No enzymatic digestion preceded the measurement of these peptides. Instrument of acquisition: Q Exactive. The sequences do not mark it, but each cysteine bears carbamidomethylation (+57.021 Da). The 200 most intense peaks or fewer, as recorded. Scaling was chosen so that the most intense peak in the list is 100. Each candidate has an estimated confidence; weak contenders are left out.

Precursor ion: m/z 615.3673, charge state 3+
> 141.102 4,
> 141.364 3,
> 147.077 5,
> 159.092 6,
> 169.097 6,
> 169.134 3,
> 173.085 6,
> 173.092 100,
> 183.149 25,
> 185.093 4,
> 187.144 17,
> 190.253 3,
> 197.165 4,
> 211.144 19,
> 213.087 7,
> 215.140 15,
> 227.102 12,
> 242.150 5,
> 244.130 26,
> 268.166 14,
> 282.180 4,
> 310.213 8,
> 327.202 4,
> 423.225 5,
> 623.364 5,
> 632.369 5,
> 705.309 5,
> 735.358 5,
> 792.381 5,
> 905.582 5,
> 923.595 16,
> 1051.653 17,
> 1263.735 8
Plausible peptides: {"PAVIKSLTIQPDPIVVPG": 0.90}
PTMs: none | Calculated mass: 1843.0819 Da | Mass error: -1.0 ppm | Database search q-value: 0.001 | Taxon: Mus musculus | Observed mass: 1843.080 Da | Stretches of unproven order: P1-A2, I4-I9, P11-D12, P13-V16, P17-G18
Peak assignments:
141.102 → a2
169.097 → b2
173.092 → y2
183.149 → int(PI-28)
185.093 → int(PD-28)
187.144 → int(LT-28)
211.144 → int(PI)
213.087 → int(PD)
215.140 → int(LT)
242.150 → int(IQ)
268.166 → b3
310.213 → int(PIV)
423.225 → int(PDPI)
623.364 → b12-18^2
632.369 → b12^2
905.582 → b9-18
923.595 → b9
1051.653 → b10
1263.735 → b12